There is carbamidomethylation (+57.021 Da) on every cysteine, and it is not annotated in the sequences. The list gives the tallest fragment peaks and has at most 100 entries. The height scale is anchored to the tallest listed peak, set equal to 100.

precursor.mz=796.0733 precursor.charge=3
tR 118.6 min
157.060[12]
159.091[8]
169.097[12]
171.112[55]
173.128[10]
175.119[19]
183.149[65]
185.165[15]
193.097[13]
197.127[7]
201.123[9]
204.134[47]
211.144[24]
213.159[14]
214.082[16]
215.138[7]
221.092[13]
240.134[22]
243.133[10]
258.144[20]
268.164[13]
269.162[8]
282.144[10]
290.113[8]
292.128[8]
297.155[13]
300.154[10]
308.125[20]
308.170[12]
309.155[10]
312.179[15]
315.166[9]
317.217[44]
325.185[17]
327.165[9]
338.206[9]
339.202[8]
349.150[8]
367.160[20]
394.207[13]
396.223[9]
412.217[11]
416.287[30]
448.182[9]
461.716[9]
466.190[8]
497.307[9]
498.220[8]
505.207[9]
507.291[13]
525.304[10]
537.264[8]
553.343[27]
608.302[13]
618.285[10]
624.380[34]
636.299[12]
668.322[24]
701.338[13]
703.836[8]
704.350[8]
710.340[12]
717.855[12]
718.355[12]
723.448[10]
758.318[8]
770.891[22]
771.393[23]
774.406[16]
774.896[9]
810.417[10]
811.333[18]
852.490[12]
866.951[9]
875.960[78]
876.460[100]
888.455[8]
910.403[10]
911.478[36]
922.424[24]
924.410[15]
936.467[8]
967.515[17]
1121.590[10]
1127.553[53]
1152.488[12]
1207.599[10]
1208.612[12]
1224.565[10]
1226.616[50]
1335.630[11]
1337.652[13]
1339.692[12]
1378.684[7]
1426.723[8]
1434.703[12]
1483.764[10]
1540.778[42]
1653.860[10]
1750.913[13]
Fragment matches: 204.134 (y2 +GK), 317.217 (y3 +I), 416.287 (y4 +V), 553.343 (y5 +H), 624.380 (y6 +A), 723.448 (y7 +V), 852.490 (y8 +E), 967.515 (y9 +D), 1127.553 (y10 +C), 1226.616 (y11 +V), 1339.692 (y12 +I), 1426.723 (y13 +S), 1483.764 (y14 +G), 1540.778 (y15 +G), 770.891 (y15++), 1653.860 (y16 +I), 1750.913 (y17 +P), 875.960 (y17++), 911.478 (y18++ +A), 171.112 (b2 +GL), 258.144 (b3 +S), 636.299 (b7), 1208.612 (y11-H2O), 866.951 (y17-H2O++), 240.134 (b3-H2O), 327.165 (b4-H2O), 618.285 (b7-H2O), 608.302 (a7), 169.097 (internal AP), 173.128 (internal LS-CO), 183.149 (internal PI-CO), 185.165 (internal IV-CO), 193.097 (internal GY-CO), 201.123 (internal LS), 211.144 (internal PI), 213.159 (internal IV), 221.092 (internal GY), 268.164 (internal PIG), 282.144 (internal EVA-H2O), 290.113 (internal SGY-H2O), 292.128 (internal GYA), 300.154 (internal EVA), 308.125 (internal SGY), 308.170 (internal VAH), 315.166 (internal IGGS), 325.185 (internal PIGG), 339.202 (internal APIG), 412.217 (internal PIGGS), 525.304 (internal PIGGSI), 771.393 (y15++ isotope), 876.460 (y17++ isotope)
ID: GLSSGYAPIGGSIVCDEVAHVIGK 0.99
Formula: C104H168N28O34S
Monoisotopic mass: 2385.1998 Da
Error: -0.7 ppm
Matched intensity: 67%
Bond coverage: 19 of 23

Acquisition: The study covers Alteromonas macleodii and Ruegeria pomeroyi DSS-3. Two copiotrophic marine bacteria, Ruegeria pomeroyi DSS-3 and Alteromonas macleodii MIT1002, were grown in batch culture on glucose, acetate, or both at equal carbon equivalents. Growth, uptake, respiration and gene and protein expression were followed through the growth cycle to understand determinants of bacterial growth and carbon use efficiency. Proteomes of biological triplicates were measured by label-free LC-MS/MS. Experimental condition: strain: DSS-3; material: cells; medium: acetate. Protein cleavage by trypsin. Instrument for these spectra: Orbitrap Fusion.